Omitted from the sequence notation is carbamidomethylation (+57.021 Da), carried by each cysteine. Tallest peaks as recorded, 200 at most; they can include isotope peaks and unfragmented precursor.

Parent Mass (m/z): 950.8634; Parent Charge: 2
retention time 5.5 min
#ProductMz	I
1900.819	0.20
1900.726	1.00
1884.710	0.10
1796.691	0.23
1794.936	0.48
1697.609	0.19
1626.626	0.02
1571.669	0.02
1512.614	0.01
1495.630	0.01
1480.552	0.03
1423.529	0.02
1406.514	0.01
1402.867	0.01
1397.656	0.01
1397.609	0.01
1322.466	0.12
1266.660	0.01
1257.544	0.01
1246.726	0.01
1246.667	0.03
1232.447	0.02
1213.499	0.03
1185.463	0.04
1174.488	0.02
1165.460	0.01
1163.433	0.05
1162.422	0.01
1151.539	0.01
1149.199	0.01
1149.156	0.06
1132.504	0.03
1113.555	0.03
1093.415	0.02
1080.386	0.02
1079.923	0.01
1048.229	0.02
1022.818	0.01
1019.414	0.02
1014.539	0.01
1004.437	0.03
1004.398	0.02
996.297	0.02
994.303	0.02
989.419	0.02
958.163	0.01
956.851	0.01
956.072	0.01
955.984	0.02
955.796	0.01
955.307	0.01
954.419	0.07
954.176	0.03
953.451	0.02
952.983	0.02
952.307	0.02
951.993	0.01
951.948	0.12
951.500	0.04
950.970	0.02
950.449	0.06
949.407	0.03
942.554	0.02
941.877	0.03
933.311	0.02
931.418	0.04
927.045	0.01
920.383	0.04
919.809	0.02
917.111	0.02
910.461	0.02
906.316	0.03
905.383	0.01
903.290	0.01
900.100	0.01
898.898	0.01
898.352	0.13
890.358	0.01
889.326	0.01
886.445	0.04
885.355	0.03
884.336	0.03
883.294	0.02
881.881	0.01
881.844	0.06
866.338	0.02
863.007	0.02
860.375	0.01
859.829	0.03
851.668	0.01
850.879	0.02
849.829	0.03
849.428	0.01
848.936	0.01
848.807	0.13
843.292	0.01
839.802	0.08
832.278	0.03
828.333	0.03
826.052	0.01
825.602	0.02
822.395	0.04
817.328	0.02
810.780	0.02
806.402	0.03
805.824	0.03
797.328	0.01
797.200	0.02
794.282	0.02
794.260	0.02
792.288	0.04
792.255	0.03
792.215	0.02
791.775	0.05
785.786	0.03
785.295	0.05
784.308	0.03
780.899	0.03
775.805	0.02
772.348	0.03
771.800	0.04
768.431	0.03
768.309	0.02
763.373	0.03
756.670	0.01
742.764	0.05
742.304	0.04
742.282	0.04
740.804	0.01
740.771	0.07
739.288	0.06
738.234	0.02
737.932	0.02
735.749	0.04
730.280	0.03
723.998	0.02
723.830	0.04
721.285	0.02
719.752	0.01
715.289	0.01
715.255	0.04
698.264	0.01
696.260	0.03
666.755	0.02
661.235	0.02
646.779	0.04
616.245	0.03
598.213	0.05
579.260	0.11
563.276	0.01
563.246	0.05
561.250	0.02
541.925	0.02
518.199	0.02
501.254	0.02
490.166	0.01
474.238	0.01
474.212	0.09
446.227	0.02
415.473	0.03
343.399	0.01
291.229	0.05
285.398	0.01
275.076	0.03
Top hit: NCGGDCKPCICTGSEVS, probability 99%
Formula: C71H117N23O30S4
Measured neutral mass: 1899.712 Da
Termini: one end was not made by the enzyme
Matched peaks: {"275.076": "b2", "561.250": "y6-18", "579.260": "y6", "721.285": "y7-18", "739.288": "y7", "740.771": "b13^2", "792.288": "b7", "839.802": "b15-18^2", "848.807": "b15^2", "889.326": "b8", "898.352": "b16^2", "941.877": "prec-18^2", "1162.422": "b10", "1322.466": "b11", "1406.514": "b12-17", "1423.529": "b12", "1480.552": "b13", "1512.614": "y13", "1626.626": "y15", "1900.726": "prec"}

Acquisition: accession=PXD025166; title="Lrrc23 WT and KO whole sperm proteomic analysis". This sample is of Mus musculus origin. Conditions of this sample: material: sperm; genotype: Lrrc23 knockout; extract: urea lysate, trypsin digest. The peptides result from digestion with trypsin. The spectra were recorded on timsTOF Pro.